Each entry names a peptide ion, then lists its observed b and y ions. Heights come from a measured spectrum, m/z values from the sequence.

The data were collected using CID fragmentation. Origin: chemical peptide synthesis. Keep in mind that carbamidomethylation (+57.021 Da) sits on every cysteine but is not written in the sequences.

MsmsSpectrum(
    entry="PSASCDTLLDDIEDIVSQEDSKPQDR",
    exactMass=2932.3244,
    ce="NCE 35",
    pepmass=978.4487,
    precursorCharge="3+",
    peaks={290.146: (10, "y2"), 322.180: (10, "y5 2+"), 343.161: (40, "b4"), 365.696: (50, "y6 2+"), 418.204: (20, "y3"), 423.209: (20, "y7 2+"), 487.731: (10, "y8 2+"), 503.192: (40, "b5"), 515.257: (860, "y4"), 551.760: (20, "y9 2+"), 595.276: (120, "y10 2+"), 618.219: (280, "b6"), 643.352: (120, "y5"), 644.810: (110, "y11 2+"), 701.352: (310, "y12 2+"), 719.266: (50, "b7"), 730.384: (490, "y6"), 758.866: (80, "y13 2+"), 823.387: (130, "y14 2+"), 832.351: (150, "b8"), 845.411: (200, "y7"), 879.929: (310, "y15 2+"), 937.442: (470, "y16 2+"), 945.435: (280, "b9"), 994.956: (430, "y17 2+"), 1051.498: (1000, "y18 2+"), 1060.462: (200, "b10"), 1102.512: (130, "y9"), 1108.040: (520, "y19 2+"), 1158.564: (870, "y20 2+"), 1175.489: (220, "b11"), 1189.544: (440, "y10"), 1210.044: (30, "b22 2+"), 1216.077: (580, "y21 2+"), 1258.571: (10, "b23 2+"), 1288.573: (290, "b12"), 1296.093: (440, "y22 2+"), 1322.600: (30, "b24 2+"), 1339.609: (620, "y23 2+"), 1375.127: (440, "y24 2+"), 1380.114: (260, "b25 2+"), 1401.697: (110, "y12"), 1417.615: (60, "b13"), 1418.643: (290, "y25 2+"), 1516.724: (60, "y13"), 1532.642: (190, "b14"), 1645.726: (90, "b15"), 1744.795: (100, "b16"), 1758.850: (30, "y15"), 1873.877: (30, "y16")}
)

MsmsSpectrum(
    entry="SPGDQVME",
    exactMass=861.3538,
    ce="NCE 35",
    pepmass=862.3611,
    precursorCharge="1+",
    peaks={279.101: (10, "y2"), 357.140: (120, "b4"), 485.199: (300, "b5"), 506.228: (100, "y4"), 584.267: (1000, "b6"), 678.276: (40, "y6"), 715.308: (940, "b7"), 775.329: (100, "y7")}
)

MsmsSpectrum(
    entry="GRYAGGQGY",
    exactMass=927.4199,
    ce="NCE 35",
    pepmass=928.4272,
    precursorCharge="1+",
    peaks={367.161: (110, "y3"), 377.193: (230, "b3"), 424.183: (60, "y4"), 448.230: (210, "b4"), 481.204: (180, "y5"), 505.252: (270, "b5"), 552.241: (400, "y6"), 562.273: (530, "b6"), 690.332: (750, "b7"), 715.305: (560, "y7"), 747.353: (1000, "b8"), 871.406: (270, "y8")}
)

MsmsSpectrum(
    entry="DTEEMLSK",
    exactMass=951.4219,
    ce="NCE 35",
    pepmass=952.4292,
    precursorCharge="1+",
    peaks={346.124: (41, "b3"), 347.229: (289, "y3"), 475.167: (361, "b4"), 478.269: (402, "y4"), 606.208: (474, "b5"), 607.312: (1000, "y5"), 719.292: (340, "b6"), 736.355: (62, "y6"), 806.324: (103, "b7"), 837.402: (340, "y7")}
)

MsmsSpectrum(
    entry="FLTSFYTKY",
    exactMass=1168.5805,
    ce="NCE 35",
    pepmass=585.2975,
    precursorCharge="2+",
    peaks={182.081: (180, "y1"), 261.160: (350, "b2"), 310.176: (120, "y2"), 362.207: (140, "b3"), 404.697: (20, "y6 2+"), 411.224: (100, "y3"), 449.239: (30, "b4"), 455.221: (70, "y7 2+"), 494.761: (280, "b8 2+"), 574.287: (210, "y4"), 596.308: (60, "b5"), 721.356: (130, "y5"), 759.371: (80, "b6"), 808.388: (230, "y6"), 860.419: (120, "b7"), 909.435: (1000, "y7"), 988.514: (510, "b8"), 1022.519: (30, "y8")}
)